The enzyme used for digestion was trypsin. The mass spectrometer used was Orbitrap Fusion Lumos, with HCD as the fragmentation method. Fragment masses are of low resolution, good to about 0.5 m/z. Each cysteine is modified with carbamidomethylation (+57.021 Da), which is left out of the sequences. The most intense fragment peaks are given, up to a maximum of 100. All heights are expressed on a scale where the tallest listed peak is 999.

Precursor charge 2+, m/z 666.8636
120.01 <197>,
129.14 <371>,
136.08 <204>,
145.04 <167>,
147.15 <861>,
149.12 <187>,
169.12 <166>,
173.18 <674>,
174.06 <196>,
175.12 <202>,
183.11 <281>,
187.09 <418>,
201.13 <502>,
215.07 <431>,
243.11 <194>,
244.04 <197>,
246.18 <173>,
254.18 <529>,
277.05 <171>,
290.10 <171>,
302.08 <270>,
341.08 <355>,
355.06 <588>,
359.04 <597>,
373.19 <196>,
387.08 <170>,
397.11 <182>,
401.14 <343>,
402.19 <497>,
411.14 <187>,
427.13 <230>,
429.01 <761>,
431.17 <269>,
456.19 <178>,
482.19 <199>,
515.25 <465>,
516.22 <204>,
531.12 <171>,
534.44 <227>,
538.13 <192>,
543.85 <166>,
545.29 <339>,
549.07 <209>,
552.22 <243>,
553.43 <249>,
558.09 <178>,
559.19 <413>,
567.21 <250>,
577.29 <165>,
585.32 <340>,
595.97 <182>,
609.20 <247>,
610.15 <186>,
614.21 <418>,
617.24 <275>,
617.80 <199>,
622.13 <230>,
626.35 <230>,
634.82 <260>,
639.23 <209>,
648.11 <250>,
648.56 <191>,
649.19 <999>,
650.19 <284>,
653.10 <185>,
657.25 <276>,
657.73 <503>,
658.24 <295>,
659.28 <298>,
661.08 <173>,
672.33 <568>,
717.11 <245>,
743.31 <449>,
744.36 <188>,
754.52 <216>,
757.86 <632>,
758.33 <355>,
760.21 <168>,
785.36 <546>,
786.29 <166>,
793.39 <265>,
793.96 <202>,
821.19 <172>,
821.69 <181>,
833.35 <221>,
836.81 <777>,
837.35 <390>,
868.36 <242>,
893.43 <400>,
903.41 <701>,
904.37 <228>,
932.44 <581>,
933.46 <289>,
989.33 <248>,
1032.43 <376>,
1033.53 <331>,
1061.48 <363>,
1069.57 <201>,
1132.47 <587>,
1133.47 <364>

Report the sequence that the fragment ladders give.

The precursor, m/z 666.8636 with charge state 2+, has neutral mass 1331.713 Da.

y ladder, read from the C-terminal end, beginning with water plus a proton (19.018):
y1 147.15: +128.13 = K/Q
y2 246.18: +99.03 = V
y4 431.17: +184.99 = a gap, perhaps A + N, or G + K/Q
y5 559.19: +128.02 = K/Q
y6 672.33: +113.14 = L/I
y7 785.36: +113.03 = L/I
y8 932.44: +147.08 = maybe F, or M(+15.99)
y9 1061.48: +129.04 = E
y10 1132.47: +70.99 = A
Gap between the last y ion and the whole peptide (MH+): 200.25 = a gap, perhaps A + E, or L/I + S, or T + V

In the b series, reading runs from the N-terminus and begins at a proton (1.007):
b2 201.13: +200.12 = a gap, perhaps A + E, or L/I + S, or T + V
b4 401.14: +200.01 = a gap, perhaps A + E, or L/I + S, or T + V
b6 661.08: +259.94 = a gap, perhaps E + M, or F + L/I, or L/I + M(+15.99), or P + Y

Putting the steps together: [200.12 Da]AE[147.08 Da]LL(K/Q)[184.99 Da]V(K/Q). This is not a full sequence. L is written for L/I.

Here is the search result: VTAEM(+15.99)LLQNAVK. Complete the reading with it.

Gap 200.12 -> VT (200.116)
Gap 147.08 -> M(+15.99) (147.035)
Gap 184.99 -> NA (185.080)
Total: 1331.712 Da calculated, 1331.713 Da from the precursor.

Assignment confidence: 99%
Ions assigned: 147.15 is y1, 173.18 is a2, 1132.47 is y10, 932.44 is y8, 672.33 is y6, 785.36 is y7, 657.73 is parent-H2O++, 201.13 is b2, 559.19 is y5, 1133.47 is y10 isotope, 1061.48 is y9, 401.14 is b4, 933.46 is y8 isotope, 183.11 is b2-H2O, 617.24 is y11++, 431.17 is y4, 244.04 is a3, 373.19 is a4, 661.08 is b6, 246.18 is y2, 786.29 is y7 isotope